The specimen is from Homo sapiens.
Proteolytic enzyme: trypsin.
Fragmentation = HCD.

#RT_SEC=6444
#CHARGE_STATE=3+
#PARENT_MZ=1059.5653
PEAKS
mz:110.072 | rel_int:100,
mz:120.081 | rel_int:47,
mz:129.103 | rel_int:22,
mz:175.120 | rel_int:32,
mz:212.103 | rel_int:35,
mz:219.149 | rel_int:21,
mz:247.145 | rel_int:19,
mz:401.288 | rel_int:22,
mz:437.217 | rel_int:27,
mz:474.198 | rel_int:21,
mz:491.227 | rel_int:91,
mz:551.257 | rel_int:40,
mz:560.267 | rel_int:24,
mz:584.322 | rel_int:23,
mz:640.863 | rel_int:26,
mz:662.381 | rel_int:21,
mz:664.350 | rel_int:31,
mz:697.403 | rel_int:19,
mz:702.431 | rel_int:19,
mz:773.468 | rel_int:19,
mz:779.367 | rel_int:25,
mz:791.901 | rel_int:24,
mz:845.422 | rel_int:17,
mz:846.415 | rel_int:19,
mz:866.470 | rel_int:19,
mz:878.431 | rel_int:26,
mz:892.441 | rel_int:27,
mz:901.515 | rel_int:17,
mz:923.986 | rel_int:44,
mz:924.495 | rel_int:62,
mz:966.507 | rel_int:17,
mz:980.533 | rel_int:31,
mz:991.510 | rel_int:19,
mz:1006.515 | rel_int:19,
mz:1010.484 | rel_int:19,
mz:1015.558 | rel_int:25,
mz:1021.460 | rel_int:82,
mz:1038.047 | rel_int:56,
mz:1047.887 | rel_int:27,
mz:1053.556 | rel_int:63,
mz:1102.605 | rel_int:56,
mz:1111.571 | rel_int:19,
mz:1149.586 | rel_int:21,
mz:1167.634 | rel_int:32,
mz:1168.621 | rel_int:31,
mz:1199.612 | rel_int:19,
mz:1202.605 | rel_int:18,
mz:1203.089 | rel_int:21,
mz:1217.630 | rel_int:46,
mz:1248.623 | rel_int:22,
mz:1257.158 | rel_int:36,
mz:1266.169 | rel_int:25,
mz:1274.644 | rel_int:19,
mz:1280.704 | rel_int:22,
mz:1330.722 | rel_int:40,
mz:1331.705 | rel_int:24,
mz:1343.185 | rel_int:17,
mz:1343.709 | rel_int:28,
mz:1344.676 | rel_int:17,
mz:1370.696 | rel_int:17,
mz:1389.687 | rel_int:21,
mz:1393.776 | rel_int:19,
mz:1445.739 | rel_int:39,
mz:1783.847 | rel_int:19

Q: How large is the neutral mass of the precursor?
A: Applying (m/z − 1.00728) × 3 yields 3175.674 Da.

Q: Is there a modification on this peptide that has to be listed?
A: No, there is none to report.

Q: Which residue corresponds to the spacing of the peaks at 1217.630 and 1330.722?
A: The peaks are 113.092 apart, matching leucine or isoleucine (L/I) with residue mass 113.084.

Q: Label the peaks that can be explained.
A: 110.072 -> imm H, 175.120 -> y1, 401.288 -> y3, 584.322 -> b10(2+), 640.863 -> b11(2+), 697.403 -> b12(2+), 702.431 -> y6, 773.468 -> y7, 791.901 -> y14(2+), 866.470 -> b16(2+), 892.441 -> y17(2+), 901.515 -> y8, 923.986 -> b17(2+), 924.495 -> b17(2+)+i, 980.533 -> b18(2+), 1015.558 -> y9, 1038.047 -> b19(2+), 1053.556 -> precursor-H2O(3+), 1102.605 -> y10, 1167.634 -> b10, 1199.612 -> y11-H2O, 1202.605 -> b22(2+), 1217.630 -> y11, 1280.704 -> b11, 1330.722 -> y12, 1445.739 -> y13

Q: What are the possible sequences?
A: KATRPEELLELLGGSHDLDSNQAAMVLIR - firm, 99%

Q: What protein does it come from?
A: FAST kinase domain-containing protein 4 (TBRG4, Q969Z0), residues 78 to 106.

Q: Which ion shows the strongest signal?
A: m/z 110.072 is imm H: the immonium ion of histidine.